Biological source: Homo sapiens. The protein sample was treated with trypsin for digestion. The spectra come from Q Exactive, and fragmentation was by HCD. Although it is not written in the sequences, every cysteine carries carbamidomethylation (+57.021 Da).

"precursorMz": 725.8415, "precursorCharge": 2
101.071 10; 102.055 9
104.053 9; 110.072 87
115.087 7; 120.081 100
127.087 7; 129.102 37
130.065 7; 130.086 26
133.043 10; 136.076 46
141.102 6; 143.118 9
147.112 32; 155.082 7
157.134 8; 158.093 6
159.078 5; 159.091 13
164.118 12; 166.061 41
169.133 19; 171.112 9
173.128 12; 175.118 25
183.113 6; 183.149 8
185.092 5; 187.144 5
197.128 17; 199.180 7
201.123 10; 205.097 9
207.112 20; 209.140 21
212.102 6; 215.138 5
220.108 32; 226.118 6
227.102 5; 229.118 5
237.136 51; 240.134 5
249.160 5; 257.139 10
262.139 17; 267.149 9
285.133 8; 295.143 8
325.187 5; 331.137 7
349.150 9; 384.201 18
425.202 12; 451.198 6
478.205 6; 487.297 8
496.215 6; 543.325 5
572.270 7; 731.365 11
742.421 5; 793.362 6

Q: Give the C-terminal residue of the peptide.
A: That is lysine (K).

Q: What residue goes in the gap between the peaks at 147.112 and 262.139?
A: The residue mass of aspartate (D) is 115.027, which matches the gap of 115.027.

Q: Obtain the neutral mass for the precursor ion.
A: Neutral mass: 1449.668 Da; formula: (m/z − 1.00728) × 2.

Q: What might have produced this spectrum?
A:
1) VHFFNSFFYDK [high, 99%]

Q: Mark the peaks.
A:
ion	m/z
y1	147.11
y2	262.14
y3	425.20
y4	572.27
b2	237.14
b3	384.20
y1-H2O	129.10
y1-NH3	130.09
a2	209.14
int HF-CO	257.14
int FF-CO	267.15
int HF	285.13
int FF	295.14
int FNS-H2O	331.14
int FNS	349.15
int FFNS	496.22
immonium H	110.07
immonium F	120.08
immonium Y	136.08

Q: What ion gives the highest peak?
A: Ion: immonium F. m/z: 120.081. Corresponds to the immonium ion of phenylalanine.

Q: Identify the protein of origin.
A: Sentrin-specific protease 3 (SENP3, Q9H4L4), residues 422 to 432.